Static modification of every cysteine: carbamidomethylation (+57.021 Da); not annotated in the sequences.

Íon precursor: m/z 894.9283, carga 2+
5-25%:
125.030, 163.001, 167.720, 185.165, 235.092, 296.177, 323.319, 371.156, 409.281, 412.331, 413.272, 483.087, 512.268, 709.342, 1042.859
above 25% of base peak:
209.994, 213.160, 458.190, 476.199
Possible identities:
1. VILTVTDPSADSNPGSTD [60%]
Annotation: 235.092 (y2+ +TD); 476.199 (y5+ +PGS); 213.160 (b2+ +VI); 458.190 (y5-H2O+); 409.281 (b4-H2O+); 185.165 (a2+); 371.156 (internal DPSA)

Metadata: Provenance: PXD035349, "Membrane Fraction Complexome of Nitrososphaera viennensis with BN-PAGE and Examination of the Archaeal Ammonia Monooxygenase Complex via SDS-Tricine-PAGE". Organism of origin: Nitrososphaera viennensis EN76. Sample conditions: strain: EN76; material: membrane fraction; medium: freshwater medium with ammonium chloride and pyruvate; setting: continuous bioreactor culture; extract: n-dodecyl-beta-D-maltoside solubilised membrane proteins, gel bands. Proteins were digested with trypsin. Mass spectrometer: Q Exactive HF. Charge deconvolution was applied to those fragments whose charge was readable.